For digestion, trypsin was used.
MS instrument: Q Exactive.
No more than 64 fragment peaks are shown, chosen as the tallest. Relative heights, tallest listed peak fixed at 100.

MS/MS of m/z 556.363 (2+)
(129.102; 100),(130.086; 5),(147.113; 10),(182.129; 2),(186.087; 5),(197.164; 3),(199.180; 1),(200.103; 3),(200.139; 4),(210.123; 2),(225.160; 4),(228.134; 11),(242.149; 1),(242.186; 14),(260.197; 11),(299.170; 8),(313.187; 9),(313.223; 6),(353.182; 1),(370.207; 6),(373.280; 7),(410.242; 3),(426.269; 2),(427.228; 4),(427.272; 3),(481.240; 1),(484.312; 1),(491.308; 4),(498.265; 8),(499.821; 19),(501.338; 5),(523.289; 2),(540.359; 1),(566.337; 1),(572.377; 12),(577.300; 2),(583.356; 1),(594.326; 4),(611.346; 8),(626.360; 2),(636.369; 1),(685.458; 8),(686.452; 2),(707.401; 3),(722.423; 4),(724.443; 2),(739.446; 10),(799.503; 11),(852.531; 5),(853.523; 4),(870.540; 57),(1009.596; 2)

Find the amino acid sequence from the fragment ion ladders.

Precursor m/z 556.363, charge 2+, neutral mass 1110.711 Da.

From a start of water plus a proton (19.018), the y ions read from the C-terminal end:
y1 147.113: +128.095 = K
y2 260.197: +113.084 = L/I
y3 373.280: +113.083 = L/I
y4 501.338: +128.058 = Q
y5 572.377: +71.039 = A
y6 685.458: +113.081 = L/I
y7 799.503: +114.045 = N
y8 870.540: +71.037 = A
From the final y ion to the full peptide (MH+): 241.18 = perhaps K + L/I (order unknown)

The b series goes from the N-terminus, and its starting value is a proton (1.007):
b2 242.186: +241.179 = perhaps K + L/I (order unknown)
b3 313.223: +71.037 = A
b 739.446: +426.223 = an open gap
b 852.531: +113.085 = L/I
From the final b ion to the whole peptide (MH+ minus water): 241.18 = perhaps K + L/I (order unknown)

The steps fix [241.179]ANLAQLLK, where a mass stands for residues that they leave open. Mass does not tell L from I, so L stands for either.

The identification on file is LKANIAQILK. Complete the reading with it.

- LK: calculated 241.179, observed 241.179
The peptide's calculated mass is 1110.712 Da.

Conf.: 99%
Fragment ions: 129.102 y1-H2O; 130.086 y1-NH3; 147.113 y1; 186.087 int AN; 200.103 int AQ; 200.139 int KA; 225.160 b2-NH3; 228.134 int NI; 242.149 int QI; 242.186 b2; 260.197 y2; 299.170 int ANI; 313.187 int IAQ; 313.223 b3; 370.207 int ANIA; 373.280 y3; 410.242 b4-NH3; 426.269 int IAQI; 427.228 int NIAQ; 427.272 int KANI; 484.312 y4-NH3; 491.308 y9-NH3++; 499.821 y9++; 501.338 y4; 572.377 y5; 685.458 y6; 686.452 y6 13C; 722.423 b7-NH3; 739.446 b7; 799.503 y7; 852.531 b8; 853.523 b8 13C; 870.540 y8